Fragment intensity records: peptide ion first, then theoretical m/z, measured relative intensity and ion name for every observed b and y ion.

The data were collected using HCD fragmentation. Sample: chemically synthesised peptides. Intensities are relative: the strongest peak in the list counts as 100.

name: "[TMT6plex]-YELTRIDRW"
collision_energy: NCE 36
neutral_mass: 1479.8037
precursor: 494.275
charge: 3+
mz: [205.097, 361.198, 373.209, 393.234, 423.733, 446.758, 476.225, 480.275, 503.300, 522.276, 544.796, 560.814, 589.309, 635.360, 638.864, 736.408, 892.509, 1120.620]
int: [6, 40, 3, 33, 3, 19, 18, 21, 3, 100, 8, 66, 27, 31, 4, 7, 1, 2]
annotation: ["y1", "y2", "y5^2", "b1", "y6^2", "b5^2", "y3", "y7^2", "b6^2", "b2", "y8^2", "b7^2", "y4", "b3", "b8^2", "b4", "b5", "b7"]

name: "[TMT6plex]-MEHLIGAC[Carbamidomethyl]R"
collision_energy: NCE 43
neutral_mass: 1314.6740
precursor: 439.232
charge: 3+
mz: [175.119, 314.160, 335.150, 361.211, 406.187, 463.208, 490.253, 576.292, 627.312, 689.376]
int: [22, 14, 3, 36, 3, 35, 100, 25, 23, 5]
annotation: ["y1", "b3^2", "y2", "b1", "y3", "y4", "b2", "y5", "b3", "y6"]

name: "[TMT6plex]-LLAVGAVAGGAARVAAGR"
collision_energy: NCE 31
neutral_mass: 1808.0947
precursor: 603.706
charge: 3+
mz: [175.119, 232.140, 303.178, 315.196, 343.254, 374.215, 414.744, 443.254, 456.338, 473.283, 527.375, 528.307, 563.826, 592.336, 626.444, 641.871, 668.917, 677.389, 683.465, 718.451, 733.931, 753.970, 754.502, 817.999, 853.571, 885.501, 956.538]
int: [31, 6, 6, 2, 57, 9, 3, 5, 28, 13, 26, 5, 4, 44, 19, 36, 11, 64, 23, 4, 100, 9, 64, 34, 15, 4, 4]
annotation: ["y1", "y2", "y3", "y6^2", "b1", "y4", "y9^2", "y10^2", "b2", "y5", "b3", "y12^2", "y13^2", "y14^2", "b4", "y15^2", "b13^2", "y16^2", "b5", "b14^2", "y17^2", "b15^2", "b6", "b17^2", "b7", "y10", "y11"]

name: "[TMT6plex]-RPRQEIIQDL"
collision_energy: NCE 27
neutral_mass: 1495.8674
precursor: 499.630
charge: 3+
mz: [132.102, 247.129, 375.187, 448.767, 505.309, 561.851, 625.880, 683.394]
int: [33, 48, 10, 19, 24, 57, 90, 100]
annotation: ["y1", "y2", "y3", "b5^2", "b6^2", "b7^2", "b8^2", "b9^2"]

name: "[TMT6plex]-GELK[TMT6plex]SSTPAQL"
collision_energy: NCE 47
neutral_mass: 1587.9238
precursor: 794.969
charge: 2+
mz: [132.102, 260.160, 287.192, 331.198, 416.234, 428.250, 487.308, 529.318, 530.824, 581.348, 629.874, 665.393, 886.576, 973.608, 1060.640, 1161.688]
int: [15, 10, 27, 4, 100, 7, 19, 40, 36, 20, 3, 4, 11, 5, 5, 2]
annotation: ["y1", "y2", "b1", "y3", "b2", "y4", "b5^2", "b3", "b6^2", "b7^2", "b8^2", "b9^2", "b4", "b5", "b6", "b7"]